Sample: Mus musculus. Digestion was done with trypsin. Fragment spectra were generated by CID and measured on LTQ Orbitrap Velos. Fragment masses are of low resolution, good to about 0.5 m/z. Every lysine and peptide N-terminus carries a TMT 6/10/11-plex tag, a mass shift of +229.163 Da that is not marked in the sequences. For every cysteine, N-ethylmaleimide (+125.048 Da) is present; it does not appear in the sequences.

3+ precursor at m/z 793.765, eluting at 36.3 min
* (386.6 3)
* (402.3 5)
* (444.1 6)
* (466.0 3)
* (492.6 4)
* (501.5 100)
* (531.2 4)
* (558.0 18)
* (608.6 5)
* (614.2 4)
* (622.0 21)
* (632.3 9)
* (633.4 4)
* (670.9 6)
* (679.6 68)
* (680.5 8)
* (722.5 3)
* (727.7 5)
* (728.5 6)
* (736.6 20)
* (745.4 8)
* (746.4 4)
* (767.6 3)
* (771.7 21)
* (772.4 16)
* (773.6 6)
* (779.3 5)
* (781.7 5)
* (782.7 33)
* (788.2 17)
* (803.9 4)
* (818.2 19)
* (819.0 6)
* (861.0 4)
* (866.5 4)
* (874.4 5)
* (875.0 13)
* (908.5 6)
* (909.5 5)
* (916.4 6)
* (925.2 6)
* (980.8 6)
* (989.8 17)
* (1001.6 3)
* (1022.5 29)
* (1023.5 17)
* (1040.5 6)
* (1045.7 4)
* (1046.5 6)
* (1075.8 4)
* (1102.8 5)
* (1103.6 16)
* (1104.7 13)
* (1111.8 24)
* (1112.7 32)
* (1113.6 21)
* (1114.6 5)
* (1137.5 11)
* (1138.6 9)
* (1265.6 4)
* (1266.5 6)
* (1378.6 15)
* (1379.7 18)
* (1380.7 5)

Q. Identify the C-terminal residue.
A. Arginine, R.

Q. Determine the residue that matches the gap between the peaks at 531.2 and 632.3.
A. That is a gap of 101.1, so it matches threonine (T) (residue mass 101.0).

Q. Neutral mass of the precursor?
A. It comes to 2378.273 Da, via (m/z − 1.00728) × 3.

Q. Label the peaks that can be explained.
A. y3 (402.3), b5++ (501.5), y4 (531.2), b6++ (558.0), y5-H2O (614.2), b7++ (622.0), y5 (632.3), b8++ (679.6), b9++ (736.6), y6 (745.4), y6 isotope (746.4), b3 (772.4), b10++ (818.2), b11++ (874.4), y7 (908.5), b13++ (989.8), b5 (1001.6), y8 (1022.5), y8 isotope (1023.5), y9 (1137.5), y9 isotope (1138.6), y10 (1265.6), y11 (1378.6)

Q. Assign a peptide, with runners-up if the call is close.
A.
  AKNNDLQDNYLTELNR, very strong, 99%

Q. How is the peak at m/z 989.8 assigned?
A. At m/z 989.8 the ion is b13++, which denotes the first 13 residues (AKNNDLQDNYLTE), charge 2+.

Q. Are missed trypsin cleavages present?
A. n = 1; after K2.

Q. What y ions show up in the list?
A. y3, y4, y5, y6, y7, y8, y9, y10 and y11.